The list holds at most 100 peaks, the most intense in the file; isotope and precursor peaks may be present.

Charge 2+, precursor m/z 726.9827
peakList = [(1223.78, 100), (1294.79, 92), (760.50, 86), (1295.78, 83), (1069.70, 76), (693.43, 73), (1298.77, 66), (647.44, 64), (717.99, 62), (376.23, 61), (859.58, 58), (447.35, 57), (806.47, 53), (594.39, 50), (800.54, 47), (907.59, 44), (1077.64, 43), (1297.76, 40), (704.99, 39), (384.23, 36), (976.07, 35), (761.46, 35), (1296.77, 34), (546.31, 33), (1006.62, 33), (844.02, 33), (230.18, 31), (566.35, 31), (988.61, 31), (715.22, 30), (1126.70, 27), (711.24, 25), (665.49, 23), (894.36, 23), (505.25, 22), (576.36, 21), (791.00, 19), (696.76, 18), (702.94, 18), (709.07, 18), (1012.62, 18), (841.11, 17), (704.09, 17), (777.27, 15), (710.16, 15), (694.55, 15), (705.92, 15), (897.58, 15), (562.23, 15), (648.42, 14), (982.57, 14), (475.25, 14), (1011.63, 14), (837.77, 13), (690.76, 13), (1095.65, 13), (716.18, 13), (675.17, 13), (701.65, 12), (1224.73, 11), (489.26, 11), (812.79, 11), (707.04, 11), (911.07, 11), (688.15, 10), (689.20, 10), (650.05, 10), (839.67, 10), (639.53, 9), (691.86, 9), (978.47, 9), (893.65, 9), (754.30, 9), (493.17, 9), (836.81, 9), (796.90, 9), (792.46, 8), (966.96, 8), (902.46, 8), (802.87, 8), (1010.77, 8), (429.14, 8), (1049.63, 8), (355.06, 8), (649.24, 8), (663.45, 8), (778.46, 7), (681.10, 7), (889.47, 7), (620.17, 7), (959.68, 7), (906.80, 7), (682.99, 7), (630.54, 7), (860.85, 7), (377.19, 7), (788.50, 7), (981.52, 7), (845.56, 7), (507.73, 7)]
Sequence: [TMT6plex]-PGPIVLTVAK[TMT6plex]
Reliability: 99%
PTMs: a TMT 6/10/11-plex tag on the N-terminus and a TMT 6/10/11-plex tag on K10
Molecular formula: C63[13C]8H123N13[15N]2O16
Monoisotopic mass: 1451.9481 Da
Mass error: +1.9 ppm
Bond coverage: 8 of 9
Organism: Homo sapiens
Neutral mass: 1451.951 Da
Order not fixed by the main ion series: P3-I4
Interpreted peaks: 376.23 [y1], 447.35 [y2], 546.31 [y3], 647.44 [y4], 760.50 [y5], 859.58 [y6], 1069.70 [y8], 1126.70 [y9], 384.23 [b2], 594.39 [b4], 693.43 [b5], 806.47 [b6], 907.59 [b7], 1006.62 [b8], 1077.64 [b9], 630.54 [y4-NH3], 576.36 [b4-H2O], 788.50 [b6-H2O], 889.47 [b7-H2O], 988.61 [b8-H2O], 566.35 [a4], 665.49 [a5], 1049.63 [a9], 717.99 [prec-H2O(2+)], 377.19 [y1 M+1], 648.42 [y4 M+1], 694.55 [b5 M+1], 761.46 [y5 M+1]

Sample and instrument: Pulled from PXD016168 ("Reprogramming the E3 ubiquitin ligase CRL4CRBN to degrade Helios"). This sample is of Homo sapiens origin. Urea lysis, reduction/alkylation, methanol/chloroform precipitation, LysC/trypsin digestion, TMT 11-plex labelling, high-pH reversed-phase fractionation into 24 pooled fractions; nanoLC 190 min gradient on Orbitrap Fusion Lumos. Sample conditions: run type: fraction series; strain: Jurkat; material: cells; health: T-cell acute lymphoblastic leukemia cell line; time: 4 hours; tmt channels: vehicle (DMSO) x3, ALV1 1 µM, ALV2 1 µM; fraction: 2. Protease: trypsin. Measured on Orbitrap Fusion Lumos (CID). Low-resolution MS/MS; allow 0.5 m/z on fragment masses.